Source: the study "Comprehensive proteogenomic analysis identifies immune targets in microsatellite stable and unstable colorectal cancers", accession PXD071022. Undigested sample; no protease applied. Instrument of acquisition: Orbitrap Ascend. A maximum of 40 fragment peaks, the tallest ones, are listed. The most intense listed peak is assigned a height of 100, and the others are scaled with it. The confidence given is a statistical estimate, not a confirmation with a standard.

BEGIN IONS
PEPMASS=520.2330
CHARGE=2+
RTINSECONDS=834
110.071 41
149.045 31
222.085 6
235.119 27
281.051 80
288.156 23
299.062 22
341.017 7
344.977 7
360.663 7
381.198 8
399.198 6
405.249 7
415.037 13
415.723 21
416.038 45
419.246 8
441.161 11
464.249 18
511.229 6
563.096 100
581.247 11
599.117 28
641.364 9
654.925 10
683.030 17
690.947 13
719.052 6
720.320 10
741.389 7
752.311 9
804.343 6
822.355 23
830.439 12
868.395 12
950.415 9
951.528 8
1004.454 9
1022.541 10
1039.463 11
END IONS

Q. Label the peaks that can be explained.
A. 581.247 y5; 235.119 b2; 822.355 b7; 950.415 b8; 804.343 b7-18; 511.229 parent-18(2+); 1039.463 parent; 110.071 Imm-H

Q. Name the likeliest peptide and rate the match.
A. HPHSAYEQA
Estimated probability: 0.98

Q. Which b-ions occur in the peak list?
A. b2, b7 and b8.

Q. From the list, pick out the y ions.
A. y5.